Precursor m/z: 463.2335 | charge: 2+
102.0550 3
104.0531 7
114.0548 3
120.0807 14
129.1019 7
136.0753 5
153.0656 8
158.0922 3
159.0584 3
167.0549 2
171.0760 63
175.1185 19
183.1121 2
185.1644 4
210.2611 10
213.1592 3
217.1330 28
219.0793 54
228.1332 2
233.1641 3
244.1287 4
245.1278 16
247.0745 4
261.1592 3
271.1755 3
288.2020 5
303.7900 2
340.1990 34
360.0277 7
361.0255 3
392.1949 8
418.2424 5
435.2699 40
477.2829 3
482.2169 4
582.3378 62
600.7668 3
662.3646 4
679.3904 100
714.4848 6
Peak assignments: imm. M at 104.0531, imm. F at 120.0807, y1-NH3 at 158.0922, y1 at 175.1185, int(PF-CO) at 217.1330, a2 at 219.0793, int(FI-CO) at 233.1641, int(PF) at 245.1278, b2 at 247.0745, int(FI) at 261.1592, y2-NH3 at 271.1755, y2 at 288.2020, y5^2 at 340.1990, int(PFF) at 392.1949, y3-NH3 at 418.2424, y3 at 435.2699, y4 at 582.3378, y5-NH3 at 662.3646, y5 at 679.3904
Candidate: DMPFFIR (99%)
Mods: none
Calculated mass: 924.4528 Da
Precursor mass error: -0.3 ppm
Cleavages seen: 5 of 6
From protein: Uncharacterized protein LOC116292216 (LOC116292216, A0A6P8HG05)
Protein positions: 258-264
Measured neutral mass: 924.452 Da

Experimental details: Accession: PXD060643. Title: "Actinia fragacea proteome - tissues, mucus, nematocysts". In terms of species, the sample is from Actinia fragacea. Sample details: material: nematocysts; extract: SDT buffer protein extract, trypsin digest. Protein digestion was performed with trypsin. Measurements were performed with Q Exactive HF as the instrument.